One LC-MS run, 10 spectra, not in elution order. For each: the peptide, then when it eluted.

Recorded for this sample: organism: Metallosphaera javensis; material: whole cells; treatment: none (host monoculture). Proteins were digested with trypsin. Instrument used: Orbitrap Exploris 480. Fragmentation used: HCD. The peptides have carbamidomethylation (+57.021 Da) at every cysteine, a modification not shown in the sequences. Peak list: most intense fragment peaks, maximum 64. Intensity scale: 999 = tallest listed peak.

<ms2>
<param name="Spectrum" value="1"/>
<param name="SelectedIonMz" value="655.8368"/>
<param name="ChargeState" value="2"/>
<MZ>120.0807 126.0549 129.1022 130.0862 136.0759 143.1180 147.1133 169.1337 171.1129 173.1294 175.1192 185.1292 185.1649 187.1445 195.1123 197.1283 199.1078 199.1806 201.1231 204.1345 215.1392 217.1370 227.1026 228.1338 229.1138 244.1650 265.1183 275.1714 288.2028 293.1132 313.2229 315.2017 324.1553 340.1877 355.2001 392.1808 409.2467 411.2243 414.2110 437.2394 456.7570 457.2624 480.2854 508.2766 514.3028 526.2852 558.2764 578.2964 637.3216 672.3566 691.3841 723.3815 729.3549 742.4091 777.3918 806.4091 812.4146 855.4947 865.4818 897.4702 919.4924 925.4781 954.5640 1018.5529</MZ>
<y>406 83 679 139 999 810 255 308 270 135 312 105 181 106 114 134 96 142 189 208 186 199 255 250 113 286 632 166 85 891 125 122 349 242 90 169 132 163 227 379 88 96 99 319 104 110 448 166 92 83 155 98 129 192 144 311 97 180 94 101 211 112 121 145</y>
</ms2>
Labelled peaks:
mz,ion
147.1133,y1 +K
275.1714,y2 +Q
578.2964,y5 +GM[+15.9949]V
691.3841,y6 +I
806.4091,y7 +D
919.4924,y8 +I
1018.5529,y9 +V
293.1132,b2 +YE
392.1808,b3 +V
129.1022,y1-H2O
130.0862,y1-NH3
742.4091,y7-CH4SO
855.4947,y8-CH4SO
954.5640,y9-CH4SO
265.1183,a2
136.0759,imm. Y
Best candidate: YEVIDIGM[+15.9949]VQK [confident, 99%]
Retention time: 47.6 min

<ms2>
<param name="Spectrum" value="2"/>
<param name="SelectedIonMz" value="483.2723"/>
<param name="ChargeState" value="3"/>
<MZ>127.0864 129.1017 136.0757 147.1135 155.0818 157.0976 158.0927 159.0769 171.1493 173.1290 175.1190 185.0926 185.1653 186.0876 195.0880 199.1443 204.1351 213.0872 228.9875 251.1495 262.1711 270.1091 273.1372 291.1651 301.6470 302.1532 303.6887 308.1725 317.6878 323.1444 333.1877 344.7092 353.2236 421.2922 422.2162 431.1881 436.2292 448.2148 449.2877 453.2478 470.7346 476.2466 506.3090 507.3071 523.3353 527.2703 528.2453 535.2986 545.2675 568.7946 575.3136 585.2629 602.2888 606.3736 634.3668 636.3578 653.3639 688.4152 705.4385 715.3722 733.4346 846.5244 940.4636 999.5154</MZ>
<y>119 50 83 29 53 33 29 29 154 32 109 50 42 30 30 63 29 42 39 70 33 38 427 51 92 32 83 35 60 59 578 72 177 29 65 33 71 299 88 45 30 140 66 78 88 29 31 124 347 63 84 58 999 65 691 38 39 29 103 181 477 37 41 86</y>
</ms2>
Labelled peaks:
mz,ion
175.1190,y1 +R
333.1877,y3 +GT
448.2148,y4 +D
545.2675,y5 +P
273.1372,y5++
602.2888,y6 +G
301.6470,y6++
715.3722,y7 +L
999.5154,y10 +GQV
568.7946,y11++ +H
449.2877,b4
506.3090,b5 +G
634.3668,b6 +Q
317.6878,b6++
733.4346,b7 +V
846.5244,b8 +L
158.0927,y1-NH3
431.1881,y4-NH3
528.2453,y5-NH3
585.2629,y6-NH3
185.1653,a2
421.2922,a4
606.3736,a6
705.4385,a7
127.0864,int(GP-CO)
155.0818,int(GP)
159.0769,int(GT)
185.0926,int(PD-CO)
186.0876,int(GQ)
195.0880,int(HG)
213.0872,int(PD)
270.1091,int(GPD)
323.1444,int(HGQ)
422.2162,int(VHGQ)
Best candidate: VIVHGQVLGPDGTR [confident, 99%]
Retention time: 29.7 min

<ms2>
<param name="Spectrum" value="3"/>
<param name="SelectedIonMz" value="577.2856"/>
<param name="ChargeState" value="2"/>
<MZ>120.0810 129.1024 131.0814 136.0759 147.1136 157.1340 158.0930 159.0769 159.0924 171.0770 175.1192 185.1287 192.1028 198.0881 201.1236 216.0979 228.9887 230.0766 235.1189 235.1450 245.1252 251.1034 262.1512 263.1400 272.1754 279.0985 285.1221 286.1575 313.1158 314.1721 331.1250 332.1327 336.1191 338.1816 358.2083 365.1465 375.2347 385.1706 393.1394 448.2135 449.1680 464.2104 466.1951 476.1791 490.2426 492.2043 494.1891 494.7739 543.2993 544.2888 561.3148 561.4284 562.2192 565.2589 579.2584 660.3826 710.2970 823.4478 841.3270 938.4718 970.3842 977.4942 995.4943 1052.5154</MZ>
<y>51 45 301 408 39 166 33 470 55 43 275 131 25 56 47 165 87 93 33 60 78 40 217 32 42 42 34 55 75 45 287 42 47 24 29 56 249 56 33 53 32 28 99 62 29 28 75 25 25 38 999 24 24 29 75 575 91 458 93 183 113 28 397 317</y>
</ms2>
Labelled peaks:
mz,ion
175.1192,y1 +R
262.1512,y2 +S
375.2347,y3 +I
561.3148,y4 +W
660.3826,y5 +V
823.4478,y6 +Y
938.4718,y7 +D
995.4943,y8 +G
1052.5154,y9 +G
159.0769,b2 +TG
216.0979,b3 +G
331.1250,b4 +D
494.1891,b5 +Y
158.0930,y1-NH3
245.1252,y2-NH3
358.2083,y3-NH3
543.2993,y4-H2O
544.2888,y4-NH3
198.0881,b3-H2O
313.1158,b4-H2O
476.1791,b5-H2O
131.0814,a2
466.1951,a5
201.1236,int(IS)
230.0766,int(GGD)
235.1450,int(YV-CO)
251.1034,int(DY-CO)
263.1400,int(YV)
279.0985,int(DY)
286.1575,int(VW)
336.1191,int(GDY)
393.1394,int(GGDY)
136.0759,imm. Y
159.0924,imm. W
Best candidate: TGGDYVWISR [probable, 85%] or TGGDYVWLSR [unlikely, 10%]
Retention time: 42.9 min

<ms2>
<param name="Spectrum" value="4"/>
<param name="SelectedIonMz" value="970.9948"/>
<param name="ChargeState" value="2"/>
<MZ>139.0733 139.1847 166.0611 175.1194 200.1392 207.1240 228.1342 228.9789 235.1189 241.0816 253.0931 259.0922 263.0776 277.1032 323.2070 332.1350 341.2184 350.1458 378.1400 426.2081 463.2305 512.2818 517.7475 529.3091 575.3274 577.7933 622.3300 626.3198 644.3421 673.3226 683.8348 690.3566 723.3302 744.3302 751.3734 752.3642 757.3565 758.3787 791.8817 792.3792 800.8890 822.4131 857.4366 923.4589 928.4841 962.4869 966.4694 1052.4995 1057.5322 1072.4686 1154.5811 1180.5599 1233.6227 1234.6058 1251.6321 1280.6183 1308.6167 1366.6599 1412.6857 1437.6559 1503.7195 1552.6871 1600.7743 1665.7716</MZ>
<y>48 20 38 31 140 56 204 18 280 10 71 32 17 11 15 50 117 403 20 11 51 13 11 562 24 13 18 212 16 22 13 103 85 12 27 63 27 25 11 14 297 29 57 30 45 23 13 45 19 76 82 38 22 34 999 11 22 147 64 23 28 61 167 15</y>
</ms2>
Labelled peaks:
mz,ion
175.1194,y1 +R
529.3091,y5
644.3421,y6 +D
758.3787,y7 +N
928.4841,y9 +AV
1057.5322,y10 +E
1154.5811,y11 +P
577.7933,y11++
1251.6321,y12 +P
626.3198,y12++
1366.6599,y13 +D
683.8348,y13++
1503.7195,y14 +H
752.3642,y14++
1600.7743,y15 +P
800.8890,y15++
228.1342,b2 +NL
341.2184,b3 +L
575.3274,b5 +PH
690.3566,b6 +D
1412.6857,b13
512.2818,y5-NH3
1233.6227,y12-H2O
1234.6058,y12-NH3
791.8817,y15-H2O++
792.3792,y15-NH3++
323.2070,b3-H2O
1280.6183,b12-NH3
200.1392,a2
962.4869,precursor-NH3++
207.1240,int(PH-CO)
235.1189,int(PH)
253.0931,int(HD)
350.1458,int(PHD)
463.2305,int(LPHD)
Best candidate: NLLPHDPPEAVNDPSGIR [confident, 99%]
Retention time: 41.5 min

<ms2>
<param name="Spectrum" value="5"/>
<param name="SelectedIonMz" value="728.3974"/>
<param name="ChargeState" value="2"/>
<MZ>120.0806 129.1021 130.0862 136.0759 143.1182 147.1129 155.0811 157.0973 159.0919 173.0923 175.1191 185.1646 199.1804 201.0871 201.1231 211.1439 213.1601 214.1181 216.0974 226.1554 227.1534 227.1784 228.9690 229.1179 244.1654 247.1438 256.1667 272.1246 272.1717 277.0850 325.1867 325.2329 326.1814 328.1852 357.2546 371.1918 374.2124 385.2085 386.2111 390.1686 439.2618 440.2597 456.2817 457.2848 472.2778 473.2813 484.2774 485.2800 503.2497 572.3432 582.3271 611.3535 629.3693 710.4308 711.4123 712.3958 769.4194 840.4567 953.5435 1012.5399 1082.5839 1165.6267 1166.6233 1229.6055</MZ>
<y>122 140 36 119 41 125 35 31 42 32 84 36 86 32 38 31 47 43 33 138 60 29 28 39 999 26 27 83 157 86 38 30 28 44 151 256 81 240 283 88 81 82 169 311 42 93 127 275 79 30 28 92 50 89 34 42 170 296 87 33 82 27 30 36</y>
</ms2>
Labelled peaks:
mz,ion
175.1191,y1 +R
272.1717,y2 +P
611.3535,y5 +PLE
712.3958,y6 +T
769.4194,y7 +G
385.2085,y7++
840.4567,y8 +A
953.5435,y9 +I
1082.5839,y10 +E
1229.6055,y11 +M[+15.9949]
227.1784,b2 +LI
374.2124,b3 +M[+15.9949]
503.2497,b4 +E
1165.6267,y11-CH4SO
1166.6233,b11-H2O
199.1804,a2
371.1918,int(EIAG)
390.1686,int(IM[+15.9949]E)
Best candidate: LIM[+15.9949]EIAGTPLEPR [confident, 99%]
Retention time: 51.0 min

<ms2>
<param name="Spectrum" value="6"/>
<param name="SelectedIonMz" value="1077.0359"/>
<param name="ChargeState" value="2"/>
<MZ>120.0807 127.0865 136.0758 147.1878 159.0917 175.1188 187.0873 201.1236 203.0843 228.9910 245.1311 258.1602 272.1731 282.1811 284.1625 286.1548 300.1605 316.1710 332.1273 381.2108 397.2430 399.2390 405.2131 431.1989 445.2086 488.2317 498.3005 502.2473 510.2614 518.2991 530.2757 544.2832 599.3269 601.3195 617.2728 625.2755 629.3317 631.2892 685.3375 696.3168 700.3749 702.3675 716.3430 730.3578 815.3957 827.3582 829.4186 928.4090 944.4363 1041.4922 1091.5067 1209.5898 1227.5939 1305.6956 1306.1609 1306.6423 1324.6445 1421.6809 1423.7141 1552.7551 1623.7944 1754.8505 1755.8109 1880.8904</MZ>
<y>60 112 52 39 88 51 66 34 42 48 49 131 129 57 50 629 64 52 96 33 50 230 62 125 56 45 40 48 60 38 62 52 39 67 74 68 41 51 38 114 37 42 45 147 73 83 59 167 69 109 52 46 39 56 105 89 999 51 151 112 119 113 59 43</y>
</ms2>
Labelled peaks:
mz,ion
381.2108,y3 +FSK
510.2614,y4 +E
625.2755,y5 +D
696.3168,y6 +A
827.3582,y7 +M
928.4090,y8 +T
1041.4922,y9 +I
1227.5939,y11 +SV
1324.6445,y12 +P
1423.7141,y13 +V
1552.7551,y14 +E
1623.7944,y15 +A
1754.8505,y16 +M
286.1548,b2 +VW
399.2390,b3 +I
530.2757,b4 +M
601.3195,b5 +A
730.3578,b6 +E
829.4186,b7 +V
1209.5898,y11-H2O
1306.6423,y12-H2O
258.1602,a2
702.3675,a6
203.0843,int(MA)
245.1311,int(IM)
284.1625,int(VPS)
316.1710,int(IMA)
332.1273,int(MAE)
397.2430,int(PSVI)
431.1989,int(MAEV)
445.2086,int(IMAE)
502.2473,int(WIMA)
629.3317,int(PSVITM)
120.0807,imm. F
159.0917,imm. W
Best candidate: VWIMAEVPSVITMADEFSK [confident, 99%]
Retention time: 77.8 min

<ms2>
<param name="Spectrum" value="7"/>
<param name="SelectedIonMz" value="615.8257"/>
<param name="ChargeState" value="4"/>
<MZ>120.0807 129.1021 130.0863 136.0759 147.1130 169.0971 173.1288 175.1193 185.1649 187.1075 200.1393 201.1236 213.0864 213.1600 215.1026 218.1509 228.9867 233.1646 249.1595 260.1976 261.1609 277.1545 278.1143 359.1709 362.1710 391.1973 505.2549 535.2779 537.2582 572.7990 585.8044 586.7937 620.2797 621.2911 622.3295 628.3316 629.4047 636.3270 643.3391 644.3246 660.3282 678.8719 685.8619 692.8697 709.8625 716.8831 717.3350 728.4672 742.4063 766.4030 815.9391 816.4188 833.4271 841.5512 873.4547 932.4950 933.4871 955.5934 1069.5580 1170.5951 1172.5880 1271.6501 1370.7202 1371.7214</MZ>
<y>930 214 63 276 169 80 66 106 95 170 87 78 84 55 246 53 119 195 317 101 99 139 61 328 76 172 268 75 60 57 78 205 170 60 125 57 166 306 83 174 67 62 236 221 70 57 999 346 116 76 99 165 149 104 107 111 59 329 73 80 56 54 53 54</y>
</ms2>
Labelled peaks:
mz,ion
175.1193,y1 +R
505.2549,y4 +MAQ
620.2797,y5 +D
717.3350,y6 +P
359.1709,y6++
644.3246,b6
537.2582,b10++
1172.5880,b11 +V
586.7937,b11++
1271.6501,b12 +V
636.3270,b12++
692.8697,b13++ +I
766.4030,b14++ +F
185.1649,int(VI-CO)
187.1075,int(DV-CO)
213.0864,int(PD)
213.1600,int(VI)
215.1026,int(DV)
233.1646,int(IF-CO)
261.1609,int(IF)
120.0807,imm. F
Best candidate: KTEDAVKDADVVIFLVPDMAQR [confident, 99%]
Likely interfering peptide: LYNIVANLIAK (2+), giving y1 147.1130, y2 218.1509, b2 277.1545, b3 391.1973, y7 728.4672, y8 841.5512, y9 955.5934
Retention time: 66.1 min

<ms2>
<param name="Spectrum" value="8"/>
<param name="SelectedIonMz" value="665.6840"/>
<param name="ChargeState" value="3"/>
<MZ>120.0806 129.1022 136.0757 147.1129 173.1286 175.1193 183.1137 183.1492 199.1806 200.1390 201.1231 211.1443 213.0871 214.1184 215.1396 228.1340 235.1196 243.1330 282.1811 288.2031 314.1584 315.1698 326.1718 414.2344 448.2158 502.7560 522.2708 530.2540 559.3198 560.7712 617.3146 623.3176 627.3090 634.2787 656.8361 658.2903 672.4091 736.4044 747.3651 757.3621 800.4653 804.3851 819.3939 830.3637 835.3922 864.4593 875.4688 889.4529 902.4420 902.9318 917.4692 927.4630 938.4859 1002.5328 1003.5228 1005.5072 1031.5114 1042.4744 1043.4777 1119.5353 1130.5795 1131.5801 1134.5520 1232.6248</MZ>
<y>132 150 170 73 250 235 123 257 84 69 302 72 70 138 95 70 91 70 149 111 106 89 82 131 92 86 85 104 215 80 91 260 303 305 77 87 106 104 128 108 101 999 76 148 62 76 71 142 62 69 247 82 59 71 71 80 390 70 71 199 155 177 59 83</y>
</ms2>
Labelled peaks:
mz,ion
175.1193,y1 +R
522.2708,y4 +SLM[+15.9949]
623.3176,y5 +T
736.4044,y6 +I
864.4593,y7 +Q
201.1231,b2 +IS
889.4529,b8
1002.5328,b9 +L
1131.5801,b10 +E
559.3198,y5-CH4SO
672.4091,y6-CH4SO
800.4653,y7-CH4SO
183.1137,b2-H2O
902.4420,b16-NH3++
173.1286,a2
Best candidate: ISQPHPTQLEQITSLM[+15.9949]R [confident, 99%]
Likely interfering peptide: VTVNIGLGESGER (2+), giving b4 414.2344, y4 448.2158, y6 634.2787, y7 747.3651, y8 804.3851, y9 917.4692, y10 1031.5114, y11 1130.5795
Retention time: 42.6 min

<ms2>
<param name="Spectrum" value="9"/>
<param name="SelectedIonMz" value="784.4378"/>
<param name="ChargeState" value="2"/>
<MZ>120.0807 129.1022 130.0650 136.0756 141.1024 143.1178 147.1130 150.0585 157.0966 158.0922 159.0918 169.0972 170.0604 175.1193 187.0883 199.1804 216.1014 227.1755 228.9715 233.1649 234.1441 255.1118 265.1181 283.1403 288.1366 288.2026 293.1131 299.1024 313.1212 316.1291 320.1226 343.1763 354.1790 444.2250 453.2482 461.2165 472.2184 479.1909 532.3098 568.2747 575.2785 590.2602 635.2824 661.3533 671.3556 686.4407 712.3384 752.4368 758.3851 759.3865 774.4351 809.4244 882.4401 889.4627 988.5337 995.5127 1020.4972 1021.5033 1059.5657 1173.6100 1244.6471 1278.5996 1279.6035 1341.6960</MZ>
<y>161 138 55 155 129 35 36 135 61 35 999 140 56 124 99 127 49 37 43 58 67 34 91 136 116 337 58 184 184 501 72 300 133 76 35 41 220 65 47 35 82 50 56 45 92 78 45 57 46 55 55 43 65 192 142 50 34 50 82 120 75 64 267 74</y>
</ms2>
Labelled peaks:
mz,ion
147.1130,y1 +K
234.1441,y2 +S
532.3098,y5 +NAL
661.3533,y6 +E
774.4351,y7 +L
889.4627,y8 +D
988.5337,y9 +V
1059.5657,y10 +A
1173.6100,y11 +N
1244.6471,y12 +A
1341.6960,y13 +P
671.3556,y13++
227.1755,b2 +LL
129.1022,y1-H2O
199.1804,a2
Best candidate: LLPANAVDLENALSK [confident, 99%]
Retention time: 62.9 min

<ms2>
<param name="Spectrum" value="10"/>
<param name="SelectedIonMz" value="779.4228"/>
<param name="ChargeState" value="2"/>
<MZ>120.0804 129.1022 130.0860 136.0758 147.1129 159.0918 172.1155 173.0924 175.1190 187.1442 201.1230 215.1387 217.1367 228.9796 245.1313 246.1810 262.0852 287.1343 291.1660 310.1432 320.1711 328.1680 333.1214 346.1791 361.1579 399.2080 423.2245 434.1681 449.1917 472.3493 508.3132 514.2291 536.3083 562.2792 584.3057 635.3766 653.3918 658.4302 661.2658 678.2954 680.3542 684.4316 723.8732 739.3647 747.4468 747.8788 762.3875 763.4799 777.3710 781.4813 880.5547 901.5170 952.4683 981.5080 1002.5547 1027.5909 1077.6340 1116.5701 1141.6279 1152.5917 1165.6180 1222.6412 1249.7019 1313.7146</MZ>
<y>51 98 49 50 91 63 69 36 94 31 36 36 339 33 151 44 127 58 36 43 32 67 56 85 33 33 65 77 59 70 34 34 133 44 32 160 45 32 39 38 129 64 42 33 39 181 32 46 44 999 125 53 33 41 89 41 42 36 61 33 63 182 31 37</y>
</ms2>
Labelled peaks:
mz,ion
147.1129,y1 +K
246.1810,y2 +V
472.3493,y4 +LL
684.4316,y6 +PD
781.4813,y7 +P
880.5547,y8 +V
1027.5909,y9 +M[+15.9949]
1141.6279,y10 +N
1313.7146,y12 +TA
245.1313,b2 +MI
346.1791,b3 +T
678.2954,b6 +ANM[+15.9949]
777.3710,b7 +V
129.1022,y1-H2O
130.0860,y1-NH3
1077.6340,y10-CH4SO
328.1680,b3-H2O
399.2080,b4-H2O
514.2291,b5-NH3
661.2658,b6-NH3
217.1367,a2
173.0924,int(TA)
187.1442,int(IT-CO)
215.1387,int(IT)
262.0852,int(NM[+15.9949])
287.1343,int(TAN)
333.1214,int(ANM[+15.9949])
423.2245,int(PPDL)
434.1681,int(TANM[+15.9949])
536.3083,int(PPDLL)
635.3766,int(PPDLLV)
Best candidate: MITANM[+15.9949]VPPDLLVK [confident, 99%]
Retention time: 56.2 min